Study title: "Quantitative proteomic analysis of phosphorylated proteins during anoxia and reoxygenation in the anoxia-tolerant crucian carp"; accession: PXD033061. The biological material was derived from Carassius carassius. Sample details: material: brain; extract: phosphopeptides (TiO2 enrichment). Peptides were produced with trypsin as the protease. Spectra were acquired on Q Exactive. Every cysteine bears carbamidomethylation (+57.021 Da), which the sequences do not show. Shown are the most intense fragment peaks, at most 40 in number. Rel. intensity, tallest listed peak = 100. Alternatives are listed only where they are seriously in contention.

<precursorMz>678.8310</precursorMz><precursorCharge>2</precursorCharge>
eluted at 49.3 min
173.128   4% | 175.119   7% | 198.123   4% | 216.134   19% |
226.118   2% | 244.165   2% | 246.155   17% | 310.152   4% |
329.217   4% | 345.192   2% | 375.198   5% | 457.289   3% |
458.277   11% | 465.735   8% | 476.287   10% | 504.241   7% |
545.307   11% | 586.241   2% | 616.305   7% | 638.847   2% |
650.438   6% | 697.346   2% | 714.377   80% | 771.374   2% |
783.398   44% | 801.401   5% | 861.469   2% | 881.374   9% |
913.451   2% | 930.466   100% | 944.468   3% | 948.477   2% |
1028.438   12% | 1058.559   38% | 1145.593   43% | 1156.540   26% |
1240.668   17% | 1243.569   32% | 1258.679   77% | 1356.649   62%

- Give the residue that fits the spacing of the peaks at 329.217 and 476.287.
  gap=147.070; residue=phenylalanine (F); residue mass=147.068

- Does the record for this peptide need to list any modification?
  Yes, it has phosphorylation on S5.

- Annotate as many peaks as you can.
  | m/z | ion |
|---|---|
| 175.119 | y1 +R |
| 246.155 | y2 +A |
| 375.198 | y3 +E |
| 504.241 | y4 +E |
| 714.377 | y6 +PI |
| 881.374 | y7 +S(ph) |
| 1028.438 | y8 +F |
| 1156.540 | y9 +K |
| 1243.569 | y10 +S |
| 329.217 | b3 +ISK |
| 476.287 | b4 +F |
| 697.346 | y6-NH3 |
| 783.398 | y7-H3PO4 |
| 930.466 | y8-H3PO4 |
| 465.735 | y8-H3PO4++ |
| 1058.559 | y9-H3PO4 |
| 1145.593 | y10-H3PO4 |
| 458.277 | b4-H2O |
| 545.307 | b5-H3PO4 |
| 173.128 | a2 |
| 1356.649 | precursor |
| 198.123 | SK-H2O internal |
| 216.134 | SK internal |

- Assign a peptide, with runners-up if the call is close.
  #1 ISKFS(ph)PIEEAR (secure)

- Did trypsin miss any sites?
  1, on the C-terminal side of K3.

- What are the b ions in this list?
  b3 and b4.